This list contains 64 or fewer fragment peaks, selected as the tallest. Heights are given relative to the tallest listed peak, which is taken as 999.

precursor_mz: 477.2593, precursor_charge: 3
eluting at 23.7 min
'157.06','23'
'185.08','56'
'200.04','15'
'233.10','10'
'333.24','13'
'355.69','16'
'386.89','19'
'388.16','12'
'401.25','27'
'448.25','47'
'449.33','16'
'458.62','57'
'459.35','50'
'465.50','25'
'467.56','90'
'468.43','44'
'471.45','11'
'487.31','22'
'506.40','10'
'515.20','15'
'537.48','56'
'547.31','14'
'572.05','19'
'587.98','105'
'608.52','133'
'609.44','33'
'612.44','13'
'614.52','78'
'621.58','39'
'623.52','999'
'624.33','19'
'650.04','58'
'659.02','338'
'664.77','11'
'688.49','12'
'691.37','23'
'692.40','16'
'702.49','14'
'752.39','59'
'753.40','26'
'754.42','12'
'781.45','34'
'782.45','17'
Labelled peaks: a(2) (157.06) | b(2) (185.08) | b(10)(2+) (459.35) | y(11)(2+) (587.98) | y(12)(2+) (623.52) | y(13)(2+) (659.02)
Possible sequences:
* IAATSVDGSDRPLK	0.90
Elemental formula: C60H104N18O22
Share of listed intensity explained: 58%
Cleavages seen: 4 of 13
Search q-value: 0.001
Residues the ladder does not order: T4-D10, R11-K14

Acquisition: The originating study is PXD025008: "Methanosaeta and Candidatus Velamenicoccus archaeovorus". Sample details: run type: fraction series; organism: Methanosaeta and Candidatus Velamenicoccus archaeovorus (enrichment culture); material: cells; medium: methanogenic medium with limonene as carbon source; fraction: gel slice 10. Protease for the digest: trypsin. Tandem mass spectra were obtained on LTQ Orbitrap Velos by means of CID fragmentation. Expect fragment mass errors of up to 0.5 m/z.